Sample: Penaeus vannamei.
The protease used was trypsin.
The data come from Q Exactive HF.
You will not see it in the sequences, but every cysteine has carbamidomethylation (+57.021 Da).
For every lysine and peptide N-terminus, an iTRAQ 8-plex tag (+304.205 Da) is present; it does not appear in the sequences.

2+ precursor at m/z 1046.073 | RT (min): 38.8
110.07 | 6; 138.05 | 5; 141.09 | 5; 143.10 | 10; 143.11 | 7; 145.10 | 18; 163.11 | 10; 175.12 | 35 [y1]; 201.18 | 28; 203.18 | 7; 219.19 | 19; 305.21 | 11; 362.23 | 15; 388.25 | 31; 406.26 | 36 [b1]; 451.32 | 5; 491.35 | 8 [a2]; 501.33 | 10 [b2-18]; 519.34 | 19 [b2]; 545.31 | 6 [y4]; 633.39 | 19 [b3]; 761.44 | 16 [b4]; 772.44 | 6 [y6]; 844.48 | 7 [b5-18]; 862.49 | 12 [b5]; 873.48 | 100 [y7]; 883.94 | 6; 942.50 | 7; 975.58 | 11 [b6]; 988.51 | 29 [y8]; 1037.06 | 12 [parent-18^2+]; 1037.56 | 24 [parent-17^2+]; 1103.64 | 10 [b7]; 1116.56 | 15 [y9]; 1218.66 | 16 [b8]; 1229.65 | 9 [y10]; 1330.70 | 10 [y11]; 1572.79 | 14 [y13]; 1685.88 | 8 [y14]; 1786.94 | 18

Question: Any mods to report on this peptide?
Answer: Yes, specifically deamidation on N8.

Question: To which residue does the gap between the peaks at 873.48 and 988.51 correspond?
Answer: Measured gap 115.03 versus residue mass 115.03: a match to asparagine (N) with deamidation.

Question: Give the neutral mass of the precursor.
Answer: 2090.131 Da, found by subtracting 1.00728 from the m/z and multiplying the difference by 2.

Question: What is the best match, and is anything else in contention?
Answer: TINQTIQN[Deamidated]TLNQLER [99%]